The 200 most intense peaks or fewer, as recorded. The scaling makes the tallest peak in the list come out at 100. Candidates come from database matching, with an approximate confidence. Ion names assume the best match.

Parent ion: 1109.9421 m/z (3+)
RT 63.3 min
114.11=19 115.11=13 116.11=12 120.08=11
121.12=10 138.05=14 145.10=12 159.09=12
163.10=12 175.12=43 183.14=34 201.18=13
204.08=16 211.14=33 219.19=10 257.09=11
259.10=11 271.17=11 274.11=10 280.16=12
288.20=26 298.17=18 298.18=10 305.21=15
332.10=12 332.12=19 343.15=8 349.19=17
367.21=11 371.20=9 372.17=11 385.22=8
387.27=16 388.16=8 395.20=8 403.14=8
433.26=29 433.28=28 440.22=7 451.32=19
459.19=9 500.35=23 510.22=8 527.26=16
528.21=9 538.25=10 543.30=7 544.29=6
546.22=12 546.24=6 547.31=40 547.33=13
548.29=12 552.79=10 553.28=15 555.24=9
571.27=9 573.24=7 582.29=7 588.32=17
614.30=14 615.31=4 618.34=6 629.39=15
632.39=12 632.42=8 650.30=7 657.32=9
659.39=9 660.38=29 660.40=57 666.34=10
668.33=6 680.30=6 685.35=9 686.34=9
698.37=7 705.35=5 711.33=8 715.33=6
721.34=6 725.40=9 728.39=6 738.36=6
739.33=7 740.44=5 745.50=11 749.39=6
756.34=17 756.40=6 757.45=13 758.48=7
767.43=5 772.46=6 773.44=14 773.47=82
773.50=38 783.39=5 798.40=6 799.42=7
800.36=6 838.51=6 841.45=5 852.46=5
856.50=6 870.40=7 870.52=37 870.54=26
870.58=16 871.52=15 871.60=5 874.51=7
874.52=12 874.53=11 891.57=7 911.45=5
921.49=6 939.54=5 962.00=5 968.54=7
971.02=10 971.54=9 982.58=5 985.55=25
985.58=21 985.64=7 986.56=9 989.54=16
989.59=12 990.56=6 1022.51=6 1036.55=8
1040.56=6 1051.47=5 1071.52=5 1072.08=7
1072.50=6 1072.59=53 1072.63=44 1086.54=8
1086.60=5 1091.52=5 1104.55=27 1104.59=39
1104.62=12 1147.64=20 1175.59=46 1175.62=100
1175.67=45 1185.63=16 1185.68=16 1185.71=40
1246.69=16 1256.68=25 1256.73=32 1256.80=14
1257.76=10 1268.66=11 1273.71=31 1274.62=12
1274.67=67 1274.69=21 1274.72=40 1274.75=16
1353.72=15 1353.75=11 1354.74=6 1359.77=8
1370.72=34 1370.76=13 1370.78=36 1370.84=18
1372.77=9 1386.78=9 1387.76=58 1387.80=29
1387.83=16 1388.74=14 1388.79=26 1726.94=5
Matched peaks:
reporter	114.11
reporter	115.11
reporter	116.11
Imm-W	159.09
y1	175.12
y2-NH3	271.17
y2	288.20
y3	387.27
internal SWN	388.16
internal TDDA	403.14
b1	433.28
internal SWNA	459.19
y4	500.35
b2	547.31
y5	629.39
a3	632.39
b3	660.40
y6-NH3	740.44
y6	757.45
b4	773.47
b5-H2O	856.50
y7	870.54
b5	874.53
y17-H2O++	962.00
y8-NH3	968.54
y17++	971.02
b6-H2O	971.54
y8	985.58
b6	989.54
y9	1072.59
b7	1104.59
b8	1175.62
y10	1185.68
a9	1246.69
b9-H2O	1256.68
y11	1256.73
b9	1274.69
y12-NH3	1353.72
y12-NH3 iso1	1354.74
a10	1359.77
y12	1370.76
b10	1387.76
Candidate peptides:
* (+304.21)-QNLITDDAVLPLSSWNALSDLQELVLR (prob. 0.99)
Modifications: an iTRAQ 8-plex tag on the N-terminus
Elemental formula: C141[13C]7H243N38[15N]O47
Monoisotopic mass: 3326.8029 Da
Mass error: +0.5 ppm
Share of listed intensity explained: 35%
Backbone bonds with an ion: 22 of 26

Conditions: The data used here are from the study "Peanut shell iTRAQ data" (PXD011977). Organism(s): Arachis hypogaea. Conditions of this sample: run type: fraction series; material: shell; extract: high-pH reversed-phase peptide fraction; itraq channels: mixed treatment conditions. The proteins were cleaved with trypsin. The instrument used was TripleTOF 5600.